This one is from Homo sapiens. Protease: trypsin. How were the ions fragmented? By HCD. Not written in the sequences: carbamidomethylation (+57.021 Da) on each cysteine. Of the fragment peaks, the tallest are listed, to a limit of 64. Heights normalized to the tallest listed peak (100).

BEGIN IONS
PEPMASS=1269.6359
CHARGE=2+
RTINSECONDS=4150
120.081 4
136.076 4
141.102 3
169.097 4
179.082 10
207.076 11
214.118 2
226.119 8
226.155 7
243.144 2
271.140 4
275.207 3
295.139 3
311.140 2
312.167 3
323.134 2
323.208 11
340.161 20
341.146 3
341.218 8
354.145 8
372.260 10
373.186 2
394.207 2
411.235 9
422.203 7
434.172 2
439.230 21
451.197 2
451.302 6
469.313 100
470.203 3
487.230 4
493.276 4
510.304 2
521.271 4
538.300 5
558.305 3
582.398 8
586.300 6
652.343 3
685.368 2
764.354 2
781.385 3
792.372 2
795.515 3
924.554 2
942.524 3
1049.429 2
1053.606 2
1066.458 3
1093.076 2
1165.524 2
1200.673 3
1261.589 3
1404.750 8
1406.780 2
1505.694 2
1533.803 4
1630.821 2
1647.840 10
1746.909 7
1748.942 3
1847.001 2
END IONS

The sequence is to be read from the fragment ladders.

The precursor ion at m/z 1269.6359 carries charge 2+, so its neutral mass is 2537.257 Da.

Here is the y series, read from the C-terminus and starting from water plus a proton (19.018):
y2 275.207: +256.189 = tentatively K + K
y3 372.260: +97.053 = P
y4 469.313: +97.053 = P
y5 582.398: +113.085 = L/I
y7 795.515: +213.117 = a gap (could be G + R, or N + V, in either order)
y8 924.554: +129.039 = E
y9 1053.606: +129.052 = E
y10 1200.673: +147.067 = F
y12 1404.750: +204.077 = a gap (could be F + G, in either order)
y13 1533.803: +129.053 = E
y14 1647.840: +114.037 = N
y15 1746.909: +99.069 = V
From the end of the y ladder to the whole peptide (MH+): 791.36 = a stretch that the mass alone does not identify

Reading from the N-terminal end, the b series starts at a proton (1.007):
b1 207.076: +206.069 = Y with the terminal +43.01
b2 354.145: +147.069 = F
b3 451.197: +97.052 = P
b 792.372: +341.175 = a stretch that the mass alone does not identify

What the steps support is (+43.01)-YFP<gap 341.175>VNE<gap 204.077>FEE<gap 213.117>LPP<gap 256.189>; they leave the rest open. I and L are not distinguished.

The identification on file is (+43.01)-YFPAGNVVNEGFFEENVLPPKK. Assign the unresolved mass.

The gap of 341.175 is AGNV, calculated 341.170.
The gap of 204.077 is GF, calculated 204.090.
The gap of 213.117 is NV, calculated 213.111.
The gap of 256.189 is KK, calculated 256.190.
Whole peptide: calculated 2537.259 Da, measured 2537.257.

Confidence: high
Fragment ions:
Imm-F	120.081
Imm-Y	136.076
internal PA-CO	141.102
internal PA	169.097
a1	179.082
b1	207.076
internal NV	214.118
internal PAG	226.119
internal PK	226.155
internal GNV	271.140
y2	275.207
internal PPK	323.208
internal PAGN	340.161
b2	354.145
y3	372.260
internal FPAG	373.186
internal PAGNV	439.230
b3	451.197
y4-H2O	451.302
y4	469.313
internal PAGNVV	538.300
y5	582.398
b7	792.372
y7	795.515
y8	924.554
y9	1053.606
y20++	1093.076
y10	1200.673
y12	1404.750
y13	1533.803
y14-NH3	1630.821
y14	1647.840
y15	1746.909